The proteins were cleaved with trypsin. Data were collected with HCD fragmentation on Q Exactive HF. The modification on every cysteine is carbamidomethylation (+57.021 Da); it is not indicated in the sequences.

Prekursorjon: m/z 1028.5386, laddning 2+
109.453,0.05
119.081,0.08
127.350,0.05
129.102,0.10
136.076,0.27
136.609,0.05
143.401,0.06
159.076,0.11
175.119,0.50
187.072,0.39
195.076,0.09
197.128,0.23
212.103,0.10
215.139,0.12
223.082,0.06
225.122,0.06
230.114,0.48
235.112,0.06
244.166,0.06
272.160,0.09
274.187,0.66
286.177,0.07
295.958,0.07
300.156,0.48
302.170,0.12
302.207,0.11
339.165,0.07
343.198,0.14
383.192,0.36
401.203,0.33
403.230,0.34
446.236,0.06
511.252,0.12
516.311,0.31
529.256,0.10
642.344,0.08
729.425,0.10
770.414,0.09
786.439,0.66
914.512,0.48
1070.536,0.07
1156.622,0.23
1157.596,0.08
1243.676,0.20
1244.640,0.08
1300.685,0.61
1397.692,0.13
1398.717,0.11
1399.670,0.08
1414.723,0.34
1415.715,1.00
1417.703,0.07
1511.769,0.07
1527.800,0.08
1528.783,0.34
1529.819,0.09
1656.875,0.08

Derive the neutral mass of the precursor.
2055.063 Da [(m/z − 1.00728) × 2].

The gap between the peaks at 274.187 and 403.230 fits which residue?
The peaks are 129.043 apart, matching glutamate (E) with residue mass 129.043.

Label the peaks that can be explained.
y1 (175.119) | y2 (274.187) | y3 (403.230) | y4 (516.311) | y6 (729.425) | y7 (786.439) | y8 (914.512) | y10 (1156.622) | y11 (1243.676) | y12 (1300.685) | y13 (1414.723) | y14 (1527.800) | b2 (187.072) | b3 (300.156) | b4 (401.203) | b5 (529.256) | b6 (642.344) | y13-NH3 (1397.692) | b4-H2O (383.192) | b5-H2O (511.252) | a2 (159.076) | a3 (272.160) | internal-IT-H2O (197.128) | internal-TQ-H2O (212.103) | internal-IT (215.139) | internal-TQ (230.114) | internal-AIT (286.177) | internal-ITQ (343.198)

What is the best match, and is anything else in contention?
DAITQLNGSELQGNVIEVR
How sure: confident
Other contenders: none found

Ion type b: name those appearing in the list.
b2, b3, b4, b5 and b6.

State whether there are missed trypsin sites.
Missed sites: 0.

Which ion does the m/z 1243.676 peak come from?
You are looking at y11 at m/z 1243.676, which corresponds to the last 11 residues (SELQGNVIEVR), charge 1+.

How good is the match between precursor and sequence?
Error +1.5 ppm vs. calculated m/z 1028.5371.